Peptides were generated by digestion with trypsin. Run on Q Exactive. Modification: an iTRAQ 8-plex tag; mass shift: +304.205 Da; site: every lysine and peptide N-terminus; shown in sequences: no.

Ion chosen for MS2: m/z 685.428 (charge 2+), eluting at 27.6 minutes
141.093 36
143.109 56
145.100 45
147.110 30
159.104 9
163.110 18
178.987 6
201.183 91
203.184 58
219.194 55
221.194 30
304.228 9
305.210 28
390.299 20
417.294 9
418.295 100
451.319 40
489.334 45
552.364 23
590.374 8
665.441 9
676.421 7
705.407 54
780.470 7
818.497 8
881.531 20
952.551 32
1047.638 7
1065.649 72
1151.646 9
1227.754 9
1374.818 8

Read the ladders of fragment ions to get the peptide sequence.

Given a precursor m/z of 685.428 and a charge of 2+, the neutral mass equals 1368.841 Da.

y series, C-terminal residue first, counted from water plus a proton (19.018):
y1 451.319: +432.301 = K(+304.21)
y2 552.364: +101.045 = T
y3 665.441: +113.077 = L/I
y4 780.470: +115.029 = D
y5 881.531: +101.061 = T
y6 952.551: +71.020 = A
Intact peptide (MH+) less the final y ion: 417.30 = L/I with the terminal +304.21

b-ion series, N-terminus onward, starting at 1.007 (a proton):
b1 418.295: +417.288 = L/I with the terminal +304.21
b2 489.334: +71.039 = A
b3 590.374: +101.040 = T
b4 705.407: +115.033 = D
b5 818.497: +113.090 = L/I
Last b -> MH+ - H2O (whole peptide): 533.34 = a gap, perhaps K(+304.21) + T

Peptide: LATDLTK | calculated mass: 1368.844 Da. Telling L from I takes more than these masses.

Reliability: 99%
Peak labels: 305.21 (intact tag), 390.30 (a1), 418.30 (b1), 451.32 (y1), 489.33 (b2), 552.36 (y2), 590.37 (b3), 665.44 (y3), 676.42 (parent-H2O++), 705.41 (b4), 780.47 (y4), 818.50 (b5), 881.53 (y5), 952.55 (y6)